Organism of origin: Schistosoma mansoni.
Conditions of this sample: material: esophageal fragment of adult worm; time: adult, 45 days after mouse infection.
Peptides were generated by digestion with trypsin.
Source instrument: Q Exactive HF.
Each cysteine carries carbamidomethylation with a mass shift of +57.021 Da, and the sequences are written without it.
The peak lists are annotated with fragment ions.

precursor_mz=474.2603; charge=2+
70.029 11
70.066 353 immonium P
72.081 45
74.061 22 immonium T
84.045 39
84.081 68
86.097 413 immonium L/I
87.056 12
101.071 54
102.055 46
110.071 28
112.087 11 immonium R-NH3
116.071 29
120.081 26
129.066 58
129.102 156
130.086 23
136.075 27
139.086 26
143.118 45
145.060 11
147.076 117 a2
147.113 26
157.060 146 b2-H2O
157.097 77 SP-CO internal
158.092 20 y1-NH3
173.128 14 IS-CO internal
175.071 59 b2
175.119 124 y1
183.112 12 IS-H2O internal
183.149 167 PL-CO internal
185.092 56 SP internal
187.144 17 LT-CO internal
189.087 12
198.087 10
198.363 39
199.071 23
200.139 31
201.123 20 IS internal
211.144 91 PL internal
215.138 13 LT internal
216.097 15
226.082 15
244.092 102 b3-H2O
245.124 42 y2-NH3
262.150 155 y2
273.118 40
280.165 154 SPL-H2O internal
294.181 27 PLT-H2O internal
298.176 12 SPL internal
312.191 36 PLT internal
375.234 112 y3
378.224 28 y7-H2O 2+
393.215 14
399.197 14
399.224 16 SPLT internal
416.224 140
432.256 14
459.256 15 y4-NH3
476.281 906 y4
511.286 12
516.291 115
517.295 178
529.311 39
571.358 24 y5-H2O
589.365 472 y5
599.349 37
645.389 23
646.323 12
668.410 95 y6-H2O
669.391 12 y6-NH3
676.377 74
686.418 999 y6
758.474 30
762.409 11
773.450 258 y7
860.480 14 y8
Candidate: SSSPLTISR (0.99)
PTMs: none
Calculated mass: 946.5084 Da
Mass error: -2.4 ppm
Explained intensity: 76%
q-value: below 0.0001
From protein: LTD domain-containing protein (A0A5K4FFR4)
Residues: 50-58
Taxon: Schistosoma mansoni
Measured neutral mass: 946.506 Da
Residues the ladder does not order: none
Probable second peptide in the scan: SGQFIPGSR (2+, m/z 474.75): 145.060 b2, 273.118 b3, 416.224 y4, 529.311 y5, 676.377 y6